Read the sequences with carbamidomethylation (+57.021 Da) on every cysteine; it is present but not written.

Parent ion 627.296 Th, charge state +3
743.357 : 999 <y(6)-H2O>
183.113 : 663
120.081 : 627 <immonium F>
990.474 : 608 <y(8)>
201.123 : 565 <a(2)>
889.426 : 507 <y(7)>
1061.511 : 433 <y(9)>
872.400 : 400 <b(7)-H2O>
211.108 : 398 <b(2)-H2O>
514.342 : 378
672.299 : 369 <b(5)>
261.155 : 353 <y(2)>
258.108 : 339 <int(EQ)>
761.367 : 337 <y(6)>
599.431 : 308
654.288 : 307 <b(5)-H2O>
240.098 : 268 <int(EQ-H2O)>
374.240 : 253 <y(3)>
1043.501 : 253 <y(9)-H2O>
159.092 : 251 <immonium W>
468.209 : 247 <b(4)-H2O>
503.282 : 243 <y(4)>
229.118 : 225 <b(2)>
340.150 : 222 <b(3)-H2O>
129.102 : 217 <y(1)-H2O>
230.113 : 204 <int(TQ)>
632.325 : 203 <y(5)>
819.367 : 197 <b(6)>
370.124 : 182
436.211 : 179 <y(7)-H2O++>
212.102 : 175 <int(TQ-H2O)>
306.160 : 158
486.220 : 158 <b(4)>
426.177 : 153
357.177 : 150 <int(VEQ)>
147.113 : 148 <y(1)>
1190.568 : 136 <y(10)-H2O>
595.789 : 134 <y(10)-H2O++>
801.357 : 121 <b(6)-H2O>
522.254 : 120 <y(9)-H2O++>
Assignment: EVEQWFATQT[Formyl]EELNK [0.90]
PTMs: formylation on T10
Molecular formula: C83H122N20O30
Calculated monoisotopic mass: 1878.8636 Da
Matched intensity: 85%
Cleavages seen: 12 of 14
Stretches of unproven order: E1-V2, E3-Q4

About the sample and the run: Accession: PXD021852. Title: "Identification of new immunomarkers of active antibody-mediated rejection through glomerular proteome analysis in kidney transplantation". Material from Homo sapiens was analysed. The sample: material: laser-microdissected glomeruli from FFPE kidney allograft biopsy. The proteins underwent trypsin digestion. Run on Orbitrap Fusion Lumos.